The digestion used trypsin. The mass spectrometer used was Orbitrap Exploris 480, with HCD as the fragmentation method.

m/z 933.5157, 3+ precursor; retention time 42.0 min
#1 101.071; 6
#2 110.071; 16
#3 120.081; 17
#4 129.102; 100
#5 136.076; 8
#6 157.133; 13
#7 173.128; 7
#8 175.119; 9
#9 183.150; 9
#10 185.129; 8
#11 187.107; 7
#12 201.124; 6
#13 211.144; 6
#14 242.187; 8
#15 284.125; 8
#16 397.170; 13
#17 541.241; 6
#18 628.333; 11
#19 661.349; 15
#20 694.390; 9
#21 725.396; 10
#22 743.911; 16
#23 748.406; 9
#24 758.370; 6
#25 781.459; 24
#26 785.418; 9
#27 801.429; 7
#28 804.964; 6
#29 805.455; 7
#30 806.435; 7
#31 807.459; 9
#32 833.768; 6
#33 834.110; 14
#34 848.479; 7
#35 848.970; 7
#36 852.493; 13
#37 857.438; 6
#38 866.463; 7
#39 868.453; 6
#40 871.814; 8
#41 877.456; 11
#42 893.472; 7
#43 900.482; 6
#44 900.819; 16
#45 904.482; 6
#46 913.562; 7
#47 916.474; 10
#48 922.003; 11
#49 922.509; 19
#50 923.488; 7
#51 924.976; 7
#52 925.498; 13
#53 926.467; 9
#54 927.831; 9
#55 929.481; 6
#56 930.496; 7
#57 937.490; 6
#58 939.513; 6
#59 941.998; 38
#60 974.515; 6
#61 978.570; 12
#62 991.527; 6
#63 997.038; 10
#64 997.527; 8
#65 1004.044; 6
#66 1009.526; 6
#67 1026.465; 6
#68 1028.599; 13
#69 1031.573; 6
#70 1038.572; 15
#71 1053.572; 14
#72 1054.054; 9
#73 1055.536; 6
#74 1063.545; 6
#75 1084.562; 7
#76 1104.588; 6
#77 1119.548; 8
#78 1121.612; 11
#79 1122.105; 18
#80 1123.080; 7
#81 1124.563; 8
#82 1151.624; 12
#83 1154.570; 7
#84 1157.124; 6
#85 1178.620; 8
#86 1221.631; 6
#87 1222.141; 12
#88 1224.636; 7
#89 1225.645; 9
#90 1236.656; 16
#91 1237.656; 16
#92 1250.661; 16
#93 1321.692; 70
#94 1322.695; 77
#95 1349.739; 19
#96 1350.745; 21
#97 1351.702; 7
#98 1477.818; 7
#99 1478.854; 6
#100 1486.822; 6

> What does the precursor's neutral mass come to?
The neutral mass is 2797.525 Da, from (m/z − 1.00728) × 3.

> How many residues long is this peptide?
26 residues long.

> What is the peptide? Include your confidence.
  VSIGSLHLDSLNLKPGEWAPIRPDAL	almost certain, 99%

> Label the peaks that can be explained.
y(7) at 781.459; y(8) at 852.493; y(9) at 1038.572; y(11) at 1224.636; y(12) at 1321.692; y(12)++ at 661.349; y(13)++ at 725.396; y(20)++ at 1121.612; y(25)+++ at 900.482; b(2) at 187.107; b(7) at 694.390; b(9) at 922.509; b(10) at 1009.526; b(12) at 1236.656; b(13) at 1349.739; b(14) at 1477.818; y(2)-H2O at 185.129; y(17)-NH3++ at 930.496; b(9)-H2O at 904.482; b(10)-H2O at 991.527; b(11)-H2O at 1104.588; p-NH3+++ at 927.831; internal-PGE at 284.125; internal-PGEWA at 541.241; H immonium at 110.071; y(25)+++ isotope at 900.819; y(20)++ isotope at 1122.105; y(11) isotope at 1225.645; b(12) isotope at 1237.656; y(12) isotope at 1322.695; b(13) isotope at 1350.745